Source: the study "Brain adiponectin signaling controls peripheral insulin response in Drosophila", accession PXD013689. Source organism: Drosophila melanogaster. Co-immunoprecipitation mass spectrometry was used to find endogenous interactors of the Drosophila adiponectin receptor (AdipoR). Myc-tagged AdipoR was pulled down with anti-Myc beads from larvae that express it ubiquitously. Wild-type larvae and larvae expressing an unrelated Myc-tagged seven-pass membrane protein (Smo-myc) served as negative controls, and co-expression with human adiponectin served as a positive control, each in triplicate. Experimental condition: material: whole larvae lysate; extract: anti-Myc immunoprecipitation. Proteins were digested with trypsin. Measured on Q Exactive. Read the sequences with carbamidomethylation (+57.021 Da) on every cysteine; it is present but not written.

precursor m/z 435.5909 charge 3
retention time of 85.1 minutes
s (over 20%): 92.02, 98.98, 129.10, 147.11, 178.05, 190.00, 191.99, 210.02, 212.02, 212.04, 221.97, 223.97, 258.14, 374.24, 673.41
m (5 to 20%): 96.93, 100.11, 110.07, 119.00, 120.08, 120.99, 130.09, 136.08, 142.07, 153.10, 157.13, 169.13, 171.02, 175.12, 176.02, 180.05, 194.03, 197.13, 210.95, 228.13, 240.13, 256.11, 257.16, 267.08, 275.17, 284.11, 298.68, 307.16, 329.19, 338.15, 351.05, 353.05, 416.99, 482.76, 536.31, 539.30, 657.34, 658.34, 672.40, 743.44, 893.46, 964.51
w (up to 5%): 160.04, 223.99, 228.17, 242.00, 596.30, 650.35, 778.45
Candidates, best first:
1. VKIADKNFLEK (high)
Chemical formula: C60H101N15O17
Precursor error: +0.7 ppm
Share of listed intensity explained: 23%
Cleavages seen: 7 of 10
Observed mass: 1303.751 Da
Order not fixed by the main ion series: V1-K2, F8-E10
Fragment ions:
- 129.10: y1-H2O
- 147.11: y1
- 258.14: y2-H2O
- 130.09: y1-NH3
- 120.08: F immonium
- 964.51: y8
- 482.76: y8²⁺
- 539.30: y9²⁺
- 893.46: y7
- 536.31: y4
- 228.17: b2
- 778.45: y6
- 650.35: y5